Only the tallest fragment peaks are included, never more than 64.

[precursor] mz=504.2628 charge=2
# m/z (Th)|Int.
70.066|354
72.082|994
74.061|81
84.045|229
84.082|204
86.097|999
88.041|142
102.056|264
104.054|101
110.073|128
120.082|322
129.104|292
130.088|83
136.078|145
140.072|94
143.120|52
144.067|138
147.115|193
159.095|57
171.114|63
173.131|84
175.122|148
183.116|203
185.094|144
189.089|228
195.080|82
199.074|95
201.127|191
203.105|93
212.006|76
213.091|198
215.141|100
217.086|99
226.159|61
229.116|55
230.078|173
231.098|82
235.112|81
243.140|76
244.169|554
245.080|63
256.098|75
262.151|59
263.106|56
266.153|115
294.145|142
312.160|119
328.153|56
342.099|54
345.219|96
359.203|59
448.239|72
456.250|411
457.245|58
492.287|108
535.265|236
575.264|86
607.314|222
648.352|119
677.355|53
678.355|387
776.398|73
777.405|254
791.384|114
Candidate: ETVADFTPK
Probability correct: 0.99
Other contenders: none found
PTMs: none; Formula: C45H70N10O16; Monoisotopic mass: 1006.4971 Da; Error: +13.8 ppm; Share of listed intensity explained: 47%; Bond coverage: 7 of 8; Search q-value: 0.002; Protein match: Pre-mRNA-processing factor 40 homolog A (PRPF40A, O75400); Measured neutral mass: 1006.511 Da; Peptide ends: one end was not made by the enzyme; Stretches of unproven order: E1-T2
Fragment matches:
147.115: y1
244.169: y2
345.219: y3
492.287: y4
607.314: y5
678.355: y6
231.098: b2
129.104: y1-H2O
130.088: y1-NH3
226.159: y2-H2O
213.091: b2-H2O
312.160: b3-H2O
102.056: a1
203.105: a2
70.066: imm. P
72.082: imm. V
74.061: imm. T
84.045: imm. E-H2O
84.082: imm. K-NH3
88.041: imm. D
120.082: imm. F

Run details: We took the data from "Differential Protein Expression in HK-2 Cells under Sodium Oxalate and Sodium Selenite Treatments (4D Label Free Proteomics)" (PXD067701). The sample under study is from Homo sapiens. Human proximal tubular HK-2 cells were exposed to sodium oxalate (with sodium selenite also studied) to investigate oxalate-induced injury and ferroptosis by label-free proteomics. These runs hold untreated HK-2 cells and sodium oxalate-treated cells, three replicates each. The sample: strain: HK-2; material: cells. Proteolysis: trypsin. Spectra were recorded on Q Exactive using HCD fragmentation.